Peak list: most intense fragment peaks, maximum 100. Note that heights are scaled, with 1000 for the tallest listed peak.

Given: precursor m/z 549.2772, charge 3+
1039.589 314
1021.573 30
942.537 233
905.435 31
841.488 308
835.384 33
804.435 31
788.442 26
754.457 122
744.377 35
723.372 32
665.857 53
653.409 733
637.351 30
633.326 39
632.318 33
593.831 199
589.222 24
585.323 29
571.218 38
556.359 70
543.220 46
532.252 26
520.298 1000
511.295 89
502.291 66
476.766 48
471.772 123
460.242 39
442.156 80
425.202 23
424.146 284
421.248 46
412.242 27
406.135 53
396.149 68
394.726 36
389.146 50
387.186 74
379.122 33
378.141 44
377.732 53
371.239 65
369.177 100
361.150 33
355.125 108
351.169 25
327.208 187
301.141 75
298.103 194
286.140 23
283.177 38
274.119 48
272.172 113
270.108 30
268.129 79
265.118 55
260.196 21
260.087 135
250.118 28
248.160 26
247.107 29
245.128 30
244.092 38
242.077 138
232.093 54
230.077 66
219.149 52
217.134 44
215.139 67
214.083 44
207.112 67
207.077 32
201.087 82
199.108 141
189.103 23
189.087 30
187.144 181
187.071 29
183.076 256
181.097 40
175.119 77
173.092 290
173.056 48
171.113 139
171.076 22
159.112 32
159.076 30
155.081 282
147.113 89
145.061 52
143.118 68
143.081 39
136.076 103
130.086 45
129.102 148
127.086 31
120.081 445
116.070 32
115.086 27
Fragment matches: 175.119 is y1 +R; 272.172 is y2 +P; 371.239 is y3 +V; 556.359 is y5 +GK; 653.409 is y6 +P; 327.208 is y6++; 754.457 is y7 +T; 377.732 is y7++; 841.488 is y8 +S; 421.248 is y8++; 942.537 is y9 +T; 471.772 is y9++; 1039.589 is y10 +P; 520.298 is y10++; 593.831 is y11++ +F; 637.351 is y12++ +S; 665.857 is y13++ +G; 723.372 is y14++ +D; 201.087 is b2 +EA; 412.242 is y8-H2O++; 1021.573 is y10-H2O; 511.295 is y10-H2O++; 585.323 is y11-NH3++; 183.076 is b2-H2O; 298.103 is b3-H2O; 355.125 is b4-H2O; 442.156 is b5-H2O; 589.222 is b6-H2O; 173.092 is a2; 127.086 is int(PG-CO); 145.061 is int(GS); 155.081 is int(PG); 159.076 is int(AD-CO); 171.076 is int(TS-H2O); 171.113 is int(PT-CO); 173.056 is int(DG); 181.097 is int(PT-H2O); 187.071 is int(AD); 189.087 is int(TS); 199.108 is int(PT); 217.134 is int(FP-CO); 242.077 is int(DGS-H2O); 244.092 is int(ADG); 245.128 is int(FP); 260.087 is int(DGS); 268.129 is int(PTS-H2O); 283.177 is int(PGK); 286.140 is int(PTS); 387.186 is int(PTST); 120.081 is imm(F)
Ranked matches:
#1 EADGSFPTSTPGKVPR (confidence 0.99)
Share of listed intensity explained: 72%
Backbone bonds with an ion: 13 of 15
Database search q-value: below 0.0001
Measured neutral mass: 1644.810 Da

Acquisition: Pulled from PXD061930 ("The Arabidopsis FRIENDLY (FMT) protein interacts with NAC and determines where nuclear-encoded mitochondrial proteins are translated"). The sample comes from Arabidopsis thaliana. Conditions of this sample: material: seedlings; time: 8 days growth, 6 h biotin labelling; medium: liquid medium; extract: streptavidin-purified biotinylated proteins, on-bead trypsin digest. Digestion: trypsin. Tandem mass spectra were obtained on Q Exactive Plus.